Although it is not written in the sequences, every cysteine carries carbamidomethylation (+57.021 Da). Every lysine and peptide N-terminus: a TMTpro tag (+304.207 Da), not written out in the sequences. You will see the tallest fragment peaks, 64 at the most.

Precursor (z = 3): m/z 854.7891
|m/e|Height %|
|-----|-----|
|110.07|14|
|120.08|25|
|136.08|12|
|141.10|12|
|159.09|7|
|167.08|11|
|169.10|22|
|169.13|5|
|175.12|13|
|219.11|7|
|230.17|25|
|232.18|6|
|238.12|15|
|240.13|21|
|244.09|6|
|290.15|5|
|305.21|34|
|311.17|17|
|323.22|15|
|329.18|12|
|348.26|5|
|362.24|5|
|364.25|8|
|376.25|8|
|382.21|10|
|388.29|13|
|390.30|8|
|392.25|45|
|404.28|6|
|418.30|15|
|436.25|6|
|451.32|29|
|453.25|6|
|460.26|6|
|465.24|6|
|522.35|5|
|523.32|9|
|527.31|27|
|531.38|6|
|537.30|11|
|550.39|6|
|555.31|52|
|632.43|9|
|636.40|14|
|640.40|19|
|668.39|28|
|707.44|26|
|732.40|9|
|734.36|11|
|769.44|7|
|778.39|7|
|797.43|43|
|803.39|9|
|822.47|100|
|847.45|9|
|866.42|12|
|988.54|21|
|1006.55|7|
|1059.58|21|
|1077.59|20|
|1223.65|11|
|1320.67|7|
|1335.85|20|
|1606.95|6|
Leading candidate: AFLADPSAFAAAAPAAAATTAAPAAA (prob. 0.90)
Modified residues: only the fixed ones
Precursor mass error: +0.2 ppm
Cleavages seen: 8 of 25
Taxon: Mus musculus
Observed mass: 2561.345 Da
Peptide ends: one end was not made by the enzyme
Residues the ladder does not order: P6-S7, F9-A22, P23-A26
Identified fragments:
- y4+, 329.18
- b1+, 376.25
- b2+, 523.32
- b3+, 636.40
- b4+, 707.44
- b5+, 822.47
- b7+, 1006.55
- b8+, 1077.59
- y4-H2O+, 311.17
- b7-H2O+, 988.54
- b8-H2O+, 1059.58
- a1+, 348.26
- internal AAP, 240.13
- internal AFA, 290.15
- internal PAAAA, 382.21
- imm. F, 120.08
- intact tag, 305.21

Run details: This one is from Mus musculus. Sample conditions: material: chondrocytes; extract: total protein (unenriched); fraction: 12. Proteins were proteolysed with trypsin. Analysis was carried out on Orbitrap Fusion Lumos.